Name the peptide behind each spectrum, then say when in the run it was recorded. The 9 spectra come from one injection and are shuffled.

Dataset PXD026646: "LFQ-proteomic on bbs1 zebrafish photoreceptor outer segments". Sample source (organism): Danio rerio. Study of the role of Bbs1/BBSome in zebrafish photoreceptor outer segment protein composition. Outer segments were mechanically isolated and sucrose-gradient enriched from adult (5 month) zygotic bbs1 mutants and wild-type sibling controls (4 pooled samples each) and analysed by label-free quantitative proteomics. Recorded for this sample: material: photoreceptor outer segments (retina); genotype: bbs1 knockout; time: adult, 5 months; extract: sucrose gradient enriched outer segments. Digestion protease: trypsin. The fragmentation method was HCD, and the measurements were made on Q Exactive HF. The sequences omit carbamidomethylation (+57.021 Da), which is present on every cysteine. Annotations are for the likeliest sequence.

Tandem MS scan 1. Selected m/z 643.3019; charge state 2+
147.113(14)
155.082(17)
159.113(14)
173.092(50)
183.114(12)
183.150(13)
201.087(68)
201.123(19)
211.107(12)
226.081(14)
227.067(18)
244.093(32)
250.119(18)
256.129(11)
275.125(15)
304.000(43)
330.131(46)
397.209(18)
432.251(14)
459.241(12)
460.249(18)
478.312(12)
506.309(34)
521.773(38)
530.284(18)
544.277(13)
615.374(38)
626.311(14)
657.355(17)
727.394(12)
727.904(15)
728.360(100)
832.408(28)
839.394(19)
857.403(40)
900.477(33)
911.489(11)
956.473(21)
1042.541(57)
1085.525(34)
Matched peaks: {"147.113": "y1", "173.092": "a2", "201.087": "b2", "330.131": "b3", "397.209": "y3", "544.277": "y4", "728.360": "y6", "839.394": "y7-H2O", "857.403": "y7", "956.473": "y8", "1085.525": "y9"}
What it could be:
1. AEEVEPSFYSK | 99%
Elution time: 42.8 minutes

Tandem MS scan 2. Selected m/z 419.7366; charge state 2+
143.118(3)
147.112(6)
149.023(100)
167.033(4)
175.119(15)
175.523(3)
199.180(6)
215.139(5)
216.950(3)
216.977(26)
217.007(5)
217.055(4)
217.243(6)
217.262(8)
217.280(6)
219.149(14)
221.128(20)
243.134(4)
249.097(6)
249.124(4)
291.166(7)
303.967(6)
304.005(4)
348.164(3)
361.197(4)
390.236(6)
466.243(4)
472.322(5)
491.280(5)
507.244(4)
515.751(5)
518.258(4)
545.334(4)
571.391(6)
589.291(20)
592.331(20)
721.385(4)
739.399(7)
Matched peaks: {"147.112": "y1", "219.149": "a2", "291.166": "y3", "361.197": "y7-H2O++", "390.236": "y4", "491.280": "y5", "592.331": "y6", "721.385": "y7-H2O", "739.399": "y7"}
What it could be:
1. VFTTVGSK | 99%
Elution time: 28.2 minutes

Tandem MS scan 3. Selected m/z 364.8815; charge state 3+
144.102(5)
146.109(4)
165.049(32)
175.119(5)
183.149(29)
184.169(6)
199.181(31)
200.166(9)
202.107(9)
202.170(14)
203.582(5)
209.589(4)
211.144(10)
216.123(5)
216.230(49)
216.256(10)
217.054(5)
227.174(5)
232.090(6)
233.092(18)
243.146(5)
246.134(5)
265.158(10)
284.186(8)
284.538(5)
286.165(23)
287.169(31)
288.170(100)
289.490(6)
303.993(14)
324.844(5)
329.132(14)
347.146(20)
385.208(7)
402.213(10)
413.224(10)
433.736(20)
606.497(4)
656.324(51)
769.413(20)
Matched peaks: {"175.119": "y1", "199.181": "a2", "227.174": "b2", "289.490": "y7+++", "385.208": "y6++", "413.224": "y3", "433.736": "y7++", "656.324": "y5", "769.413": "y6"}
What it could be:
1. ILPLGWHTR | 99%
Elution time: 60.8 minutes

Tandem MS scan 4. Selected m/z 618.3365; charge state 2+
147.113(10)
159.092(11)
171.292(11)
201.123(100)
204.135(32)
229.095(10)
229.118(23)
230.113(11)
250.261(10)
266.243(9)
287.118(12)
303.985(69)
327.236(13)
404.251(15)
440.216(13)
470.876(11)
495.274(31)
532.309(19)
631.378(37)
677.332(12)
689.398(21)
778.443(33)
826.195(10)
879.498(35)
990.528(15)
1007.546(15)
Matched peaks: {"147.113": "y1", "201.123": "a2", "204.135": "y2", "229.118": "b2", "230.113": "internal QT", "404.251": "y4", "440.216": "b4-H2O", "495.274": "y9-H2O++", "532.309": "y5", "631.378": "y6", "778.443": "y7", "879.498": "y8", "990.528": "y9-NH3", "1007.546": "y9"}
What it could be:
1. DIQTFVQSIGK | 99%
Elution time: 84.6 minutes

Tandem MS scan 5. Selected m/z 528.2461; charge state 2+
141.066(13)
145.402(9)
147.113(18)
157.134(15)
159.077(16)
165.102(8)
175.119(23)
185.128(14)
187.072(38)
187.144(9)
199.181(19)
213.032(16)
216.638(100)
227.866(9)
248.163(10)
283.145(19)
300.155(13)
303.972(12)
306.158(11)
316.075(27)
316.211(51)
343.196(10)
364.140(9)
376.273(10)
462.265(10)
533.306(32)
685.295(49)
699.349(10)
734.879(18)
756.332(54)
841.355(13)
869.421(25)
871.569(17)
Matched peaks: {"159.077": "a2", "175.119": "y1", "187.072": "b2", "300.155": "b3", "306.158": "y2", "685.295": "y5", "756.332": "y6", "869.421": "y7"}
What it could be:
1. GELASYEMR | 99%
Elution time: 38.5 minutes

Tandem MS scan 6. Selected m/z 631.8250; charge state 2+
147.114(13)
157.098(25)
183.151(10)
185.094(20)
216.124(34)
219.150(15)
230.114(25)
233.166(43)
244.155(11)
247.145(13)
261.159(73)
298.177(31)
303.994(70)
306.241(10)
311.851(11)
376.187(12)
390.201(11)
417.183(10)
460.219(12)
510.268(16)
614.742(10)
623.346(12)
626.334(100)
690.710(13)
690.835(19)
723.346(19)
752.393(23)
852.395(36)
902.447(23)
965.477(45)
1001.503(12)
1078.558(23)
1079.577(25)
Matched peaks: {"147.114": "y1", "157.098": "a2", "185.094": "b2", "261.159": "y2", "298.177": "b3", "390.201": "y3", "723.346": "y5", "852.395": "y6", "965.477": "y7", "1078.558": "y8"}
What it could be:
1. SPIIEFWENK | 99%
Elution time: 86.1 minutes

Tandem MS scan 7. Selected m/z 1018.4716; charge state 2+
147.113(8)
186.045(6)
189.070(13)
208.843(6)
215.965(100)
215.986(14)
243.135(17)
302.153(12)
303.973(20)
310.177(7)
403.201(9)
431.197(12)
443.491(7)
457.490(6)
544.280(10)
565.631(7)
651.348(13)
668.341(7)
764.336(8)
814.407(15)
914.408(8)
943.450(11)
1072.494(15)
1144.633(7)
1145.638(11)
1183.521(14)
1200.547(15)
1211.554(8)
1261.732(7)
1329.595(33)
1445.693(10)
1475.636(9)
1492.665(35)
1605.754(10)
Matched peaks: {"147.113": "y1", "189.070": "b2", "243.135": "internal LE", "302.153": "b3", "310.177": "y2", "403.201": "a4", "431.197": "b4", "544.280": "b5", "651.348": "y5", "814.407": "y6", "943.450": "y7", "1072.494": "y8", "1183.521": "y9-NH3", "1200.547": "y9", "1329.595": "y10", "1475.636": "y11-NH3", "1492.665": "y11", "1605.754": "y12"}
What it could be:
1. GMLELYEQEEYNNLYK | 99%
Elution time: 84.9 minutes

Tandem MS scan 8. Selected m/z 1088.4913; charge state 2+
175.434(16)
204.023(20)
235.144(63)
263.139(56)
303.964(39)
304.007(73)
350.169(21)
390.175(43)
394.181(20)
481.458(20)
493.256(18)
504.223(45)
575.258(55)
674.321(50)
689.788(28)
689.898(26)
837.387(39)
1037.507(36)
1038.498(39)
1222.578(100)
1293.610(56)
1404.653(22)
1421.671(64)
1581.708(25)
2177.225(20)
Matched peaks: {"235.144": "a2", "263.139": "b2", "350.169": "b3", "390.175": "y3", "394.181": "internal ANHA", "504.223": "y4", "575.258": "y5", "674.321": "y6", "837.387": "y7", "1037.507": "y9", "1222.578": "y11", "1293.610": "y12", "1404.653": "y14-NH3", "1421.671": "y14", "1581.708": "y15"}
What it could be:
1. YVSSGTCGAAGQSLYVANHAY | 99%
Elution time: 57.3 minutes

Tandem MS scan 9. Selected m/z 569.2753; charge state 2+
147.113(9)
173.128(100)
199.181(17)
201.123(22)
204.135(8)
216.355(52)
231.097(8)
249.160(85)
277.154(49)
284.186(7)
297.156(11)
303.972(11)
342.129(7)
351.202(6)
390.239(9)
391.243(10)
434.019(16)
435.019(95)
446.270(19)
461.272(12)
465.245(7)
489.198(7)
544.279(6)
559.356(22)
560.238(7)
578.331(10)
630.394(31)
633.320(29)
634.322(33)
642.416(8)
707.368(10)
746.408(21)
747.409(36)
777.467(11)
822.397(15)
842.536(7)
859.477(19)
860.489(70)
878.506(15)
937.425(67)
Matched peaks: {"147.113": "y1", "173.128": "a2", "201.123": "b2", "277.154": "y2-NH3", "351.202": "y3", "465.245": "y4", "578.331": "y5", "707.368": "y6", "822.397": "y7", "937.425": "y8"}
What it could be:
1. SLDDELNGFK | 99%
Elution time: 60.9 minutes